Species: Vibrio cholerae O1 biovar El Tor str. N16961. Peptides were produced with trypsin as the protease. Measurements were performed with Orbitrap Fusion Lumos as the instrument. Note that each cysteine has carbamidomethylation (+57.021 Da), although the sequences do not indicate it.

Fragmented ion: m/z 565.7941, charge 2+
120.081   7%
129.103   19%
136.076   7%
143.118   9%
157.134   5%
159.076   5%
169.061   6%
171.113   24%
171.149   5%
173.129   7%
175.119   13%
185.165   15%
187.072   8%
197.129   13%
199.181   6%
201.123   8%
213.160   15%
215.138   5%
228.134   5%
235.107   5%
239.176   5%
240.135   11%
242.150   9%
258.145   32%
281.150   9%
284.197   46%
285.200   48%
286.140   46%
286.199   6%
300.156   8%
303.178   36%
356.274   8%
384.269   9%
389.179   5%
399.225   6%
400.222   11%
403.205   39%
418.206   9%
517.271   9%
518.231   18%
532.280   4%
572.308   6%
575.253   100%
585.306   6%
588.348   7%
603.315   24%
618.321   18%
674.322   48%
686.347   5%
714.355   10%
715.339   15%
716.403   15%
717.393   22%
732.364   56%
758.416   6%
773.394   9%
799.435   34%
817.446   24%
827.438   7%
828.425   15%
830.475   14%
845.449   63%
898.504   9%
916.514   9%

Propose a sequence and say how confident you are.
{"[Acetyl]-SGVLNTVDQR": 0.99}

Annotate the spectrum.
175.119 = y1 +R, 303.178 = y2 +Q, 418.206 = y3 +D, 517.271 = y4 +V, 618.321 = y5 +T, 732.364 = y6 +N, 845.449 = y7 +L, 187.072 = b2 +[Acetyl]-SG, 286.140 = b3 +V, 399.225 = b4 +L, 714.355 = y6-H2O, 715.339 = y6-NH3, 827.438 = y7-H2O, 169.061 = b2-H2O, 159.076 = a2, 258.145 = a3

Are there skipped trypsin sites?
No site was missed.

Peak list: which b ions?
b2, b3 and b4.

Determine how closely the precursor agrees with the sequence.
Theory gives m/z 565.7937; the error is then +0.8 ppm.